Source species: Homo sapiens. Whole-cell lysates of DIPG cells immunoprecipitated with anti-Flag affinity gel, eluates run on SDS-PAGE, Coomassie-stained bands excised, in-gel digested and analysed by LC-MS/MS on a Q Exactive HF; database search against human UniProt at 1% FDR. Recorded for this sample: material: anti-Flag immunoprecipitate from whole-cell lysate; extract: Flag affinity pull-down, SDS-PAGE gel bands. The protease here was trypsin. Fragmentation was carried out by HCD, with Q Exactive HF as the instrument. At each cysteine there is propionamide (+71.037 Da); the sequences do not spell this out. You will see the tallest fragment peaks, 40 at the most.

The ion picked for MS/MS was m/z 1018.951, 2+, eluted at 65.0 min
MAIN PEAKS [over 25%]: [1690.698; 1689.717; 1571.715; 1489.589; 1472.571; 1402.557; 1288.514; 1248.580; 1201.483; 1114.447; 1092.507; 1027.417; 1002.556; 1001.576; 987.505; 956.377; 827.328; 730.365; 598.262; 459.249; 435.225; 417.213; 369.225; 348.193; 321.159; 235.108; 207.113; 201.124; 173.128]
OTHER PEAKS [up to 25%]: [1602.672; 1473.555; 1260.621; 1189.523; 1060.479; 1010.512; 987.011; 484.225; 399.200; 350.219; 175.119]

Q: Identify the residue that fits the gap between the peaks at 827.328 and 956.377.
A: The two peaks differ by 129.049; this matches glutamate (E), residue mass 129.043.

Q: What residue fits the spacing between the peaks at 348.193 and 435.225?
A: Delta = 87.032; match: serine (S) (residue mass 87.032).

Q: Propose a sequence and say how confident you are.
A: SFISISNSSSAENDNYCK
Assignment confidence: very strong, 99%

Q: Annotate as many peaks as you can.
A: 173.128 = int(IS-CO), 201.124 = int(IS), 207.113 = a2, 235.108 = b2, 321.159 = y2, 348.193 = b3, 417.213 = b4-H2O, 435.225 = b4, 484.225 = y3, 598.262 = y4, 827.328 = y6, 956.377 = y7, 1027.417 = y8, 1114.447 = y9, 1201.483 = y10, 1288.514 = y11, 1402.557 = y12, 1472.571 = y13-NH3, 1489.589 = y13, 1602.672 = y14, 1689.717 = y15

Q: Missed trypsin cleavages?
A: No.

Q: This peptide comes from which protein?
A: Endoribonuclease Dicer (DICER1, Q9UPY3), residues 1106 to 1123.

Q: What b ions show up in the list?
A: b2, b3 and b4.